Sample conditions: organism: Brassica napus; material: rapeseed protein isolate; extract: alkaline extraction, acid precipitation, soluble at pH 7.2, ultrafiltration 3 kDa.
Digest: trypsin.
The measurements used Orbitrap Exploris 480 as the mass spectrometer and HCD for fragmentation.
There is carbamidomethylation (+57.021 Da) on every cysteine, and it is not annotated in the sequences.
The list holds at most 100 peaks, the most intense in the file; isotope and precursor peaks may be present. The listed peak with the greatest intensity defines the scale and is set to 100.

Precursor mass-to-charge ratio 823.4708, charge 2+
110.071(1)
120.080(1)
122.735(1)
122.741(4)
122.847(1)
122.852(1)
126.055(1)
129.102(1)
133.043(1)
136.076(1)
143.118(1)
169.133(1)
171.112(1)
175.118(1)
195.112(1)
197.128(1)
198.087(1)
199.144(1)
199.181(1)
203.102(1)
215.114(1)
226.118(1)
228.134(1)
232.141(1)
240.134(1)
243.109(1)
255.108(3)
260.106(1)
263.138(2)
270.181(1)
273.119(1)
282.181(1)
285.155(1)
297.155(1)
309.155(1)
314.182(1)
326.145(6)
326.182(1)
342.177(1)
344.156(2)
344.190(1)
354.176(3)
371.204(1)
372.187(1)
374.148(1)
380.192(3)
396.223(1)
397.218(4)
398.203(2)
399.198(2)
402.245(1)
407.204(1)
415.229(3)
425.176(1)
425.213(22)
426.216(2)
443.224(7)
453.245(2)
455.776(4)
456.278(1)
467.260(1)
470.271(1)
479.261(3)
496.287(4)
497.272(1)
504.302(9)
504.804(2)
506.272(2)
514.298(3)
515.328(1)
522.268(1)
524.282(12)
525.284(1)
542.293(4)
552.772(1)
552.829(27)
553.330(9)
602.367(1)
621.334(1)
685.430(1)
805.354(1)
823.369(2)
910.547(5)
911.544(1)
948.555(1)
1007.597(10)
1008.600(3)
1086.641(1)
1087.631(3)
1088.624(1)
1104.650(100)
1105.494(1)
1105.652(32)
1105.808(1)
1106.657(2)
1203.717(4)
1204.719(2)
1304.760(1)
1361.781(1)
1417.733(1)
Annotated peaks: 1104.650 y11, 1105.652 y11 isotope, 552.829 y11++, 425.213 b6-H2O, 524.282 b7-H2O, 1007.597 y10, 504.302 y10++, 553.330 y11++ isotope, 443.224 b6, 910.547 y9, 1203.717 y12, 542.293 b7, 455.776 y9++, 514.298 a7, 415.229 a6, 380.192 internal-PPQG, 1008.600 y10 isotope, 1087.631 y11-NH3, 1106.657 y11 2nd isotope, 504.804 y10++ isotope, 426.216 b6-H2O isotope, 1204.719 y12 isotope, 515.328 y5, 1304.760 y13, 402.245 y4, 226.118 internal-PQ, 525.284 b7-H2O isotope, 143.118 a2, 228.134 b3, 621.334 b8-H2O, 911.544 y9 isotope, 685.430 y7, 243.109 internal-AGGG, 232.141 y2, 314.182 a5, 342.177 b5, 396.223 internal-PQGL, 171.112 b2, 1361.781 y14, 215.114 y2-NH3, 175.118 y1, 285.155 b4, 602.367 y12++, 273.119 internal-GGGT, 456.278 y9++ isotope, 197.128 internal-VP, 169.133 internal-VP-CO, 195.112 internal-PP
Peptide candidates: {"VAGGGTVPPPQGLLGLGR": 0.99}
Mods: none; Chemical formula: C73H124N22O21; Theoretical neutral mass: 1644.9311 Da; Error: -2.5 ppm; Intensity explained: 80%; From protein: (rape) hypothetical protein (DARMORV10_C09P69160.1, A0A816JDR3); Location: 208-225; Measured neutral mass: 1644.927 Da